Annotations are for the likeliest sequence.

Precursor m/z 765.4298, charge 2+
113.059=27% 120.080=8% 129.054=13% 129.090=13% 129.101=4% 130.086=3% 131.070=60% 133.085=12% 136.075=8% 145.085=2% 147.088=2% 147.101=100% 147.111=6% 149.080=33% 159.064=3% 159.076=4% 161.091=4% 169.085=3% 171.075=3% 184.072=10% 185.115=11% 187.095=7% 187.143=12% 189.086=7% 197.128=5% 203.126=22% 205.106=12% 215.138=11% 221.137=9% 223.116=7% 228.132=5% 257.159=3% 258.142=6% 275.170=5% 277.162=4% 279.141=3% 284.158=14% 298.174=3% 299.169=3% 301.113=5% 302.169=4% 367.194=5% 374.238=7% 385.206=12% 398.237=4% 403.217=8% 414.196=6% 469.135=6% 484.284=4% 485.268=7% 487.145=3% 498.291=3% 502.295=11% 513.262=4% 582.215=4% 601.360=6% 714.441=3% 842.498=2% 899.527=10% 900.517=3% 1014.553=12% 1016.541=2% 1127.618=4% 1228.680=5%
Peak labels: y1 (147.11); y2 (275.17); y3 (374.24); y4 (502.30); y5 (601.36); y6 (714.44); y8 (842.50); y9 (899.53); y10 (1014.55); y11 (1127.62); y12 (1228.68); b2 (189.09); b3 (302.17); b4 (403.22); y1-18 (129.10); y1-17 (130.09); y2-18 (257.16); y2-17 (258.14); y4-18 (484.28); y4-17 (485.27); b2-18 (171.08); b3-18 (284.16); b4-18 (385.21); b5-18 (498.29); a2 (161.09); int. GGAL (299.17); int. DGGA (301.11)
Top candidate: STITLDGGALVQVQK (confident)
Modified residues: none; Chemical formula: C66H116N18O23; Error: -0.7 ppm; Cleavages seen: 12 of 14; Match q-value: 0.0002; Measured neutral mass: 1528.845 Da; Stretches of unproven order: S1-T2, G8-A9

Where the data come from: Source organism: Sus scrofa domesticus. Sample conditions: material: heart tissue (left ventricle); treatment: control (normobaric ventilation); extract: Triton X-100 insoluble pellet (myofilaments). The proteins were cleaved with trypsin. These are HCD spectra acquired on Q Exactive.